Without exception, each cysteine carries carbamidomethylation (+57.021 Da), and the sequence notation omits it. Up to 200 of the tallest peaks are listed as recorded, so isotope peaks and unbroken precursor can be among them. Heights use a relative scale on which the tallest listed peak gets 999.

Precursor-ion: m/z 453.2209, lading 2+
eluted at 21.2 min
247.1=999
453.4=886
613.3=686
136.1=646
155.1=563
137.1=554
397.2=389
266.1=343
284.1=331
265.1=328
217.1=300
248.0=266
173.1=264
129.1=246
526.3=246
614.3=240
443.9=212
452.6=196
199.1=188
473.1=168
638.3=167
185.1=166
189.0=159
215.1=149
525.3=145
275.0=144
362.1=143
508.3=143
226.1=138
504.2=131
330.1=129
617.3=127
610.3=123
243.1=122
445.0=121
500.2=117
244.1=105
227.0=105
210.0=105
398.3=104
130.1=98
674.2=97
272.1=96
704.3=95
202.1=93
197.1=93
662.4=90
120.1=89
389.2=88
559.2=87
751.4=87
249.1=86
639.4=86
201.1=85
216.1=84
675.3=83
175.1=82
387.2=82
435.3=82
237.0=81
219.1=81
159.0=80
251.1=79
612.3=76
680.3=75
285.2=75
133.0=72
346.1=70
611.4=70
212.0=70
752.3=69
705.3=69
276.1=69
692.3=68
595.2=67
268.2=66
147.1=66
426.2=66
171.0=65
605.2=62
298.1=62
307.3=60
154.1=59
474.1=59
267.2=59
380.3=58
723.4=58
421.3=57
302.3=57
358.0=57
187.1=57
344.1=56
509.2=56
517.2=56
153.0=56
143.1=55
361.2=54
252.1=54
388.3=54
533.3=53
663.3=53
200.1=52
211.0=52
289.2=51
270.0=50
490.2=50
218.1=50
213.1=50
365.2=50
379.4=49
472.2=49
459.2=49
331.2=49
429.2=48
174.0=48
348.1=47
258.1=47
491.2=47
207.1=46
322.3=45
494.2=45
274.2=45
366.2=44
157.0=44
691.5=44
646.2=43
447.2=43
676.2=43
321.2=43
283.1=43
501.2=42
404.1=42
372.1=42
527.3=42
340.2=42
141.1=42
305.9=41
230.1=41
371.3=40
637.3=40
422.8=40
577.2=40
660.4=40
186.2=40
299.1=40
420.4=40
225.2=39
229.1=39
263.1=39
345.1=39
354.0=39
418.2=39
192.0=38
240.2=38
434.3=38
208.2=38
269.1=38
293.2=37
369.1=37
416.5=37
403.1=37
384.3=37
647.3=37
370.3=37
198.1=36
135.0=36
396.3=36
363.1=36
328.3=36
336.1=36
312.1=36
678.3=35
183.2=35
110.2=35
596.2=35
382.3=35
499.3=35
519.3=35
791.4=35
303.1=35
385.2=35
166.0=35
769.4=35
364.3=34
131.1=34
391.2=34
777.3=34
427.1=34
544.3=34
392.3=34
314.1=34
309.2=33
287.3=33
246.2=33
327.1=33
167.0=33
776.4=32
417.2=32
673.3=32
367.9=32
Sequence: EYSELEK(+8)
Match probability: 99%
Modified residues: a heavy SILAC label on K7
Molecular formula: C33[13C]6H60N6[15N]2O16
Monoisotopic mass: 904.4269 Da
Matched intensity: 22%
Backbone bonds with an ion: 6 of 6
Order not shown by the fragments: none
Fragment matches: 613.3 = y5, 136.1 = imm Y, 155.1 = y1, 397.2 = y3, 266.1 = y2-18, 284.1 = y2, 265.1 = a2, 526.3 = y4, 614.3 = y5 isotope, 275.0 = b2-18, 362.1 = b3-18, 398.3 = y3 isotope, 527.3 = y4 isotope, 363.1 = b3-18 isotope, 776.4 = y6

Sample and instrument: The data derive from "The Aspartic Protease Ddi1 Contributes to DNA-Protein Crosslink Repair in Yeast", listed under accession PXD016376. Species: Saccharomyces cerevisiae. Experimental condition: material: chromatin fraction. Protease used: trypsin. Spectra from Orbitrap Fusion, fragmentation method HCD. Expect fragment mass errors of up to 0.5 m/z.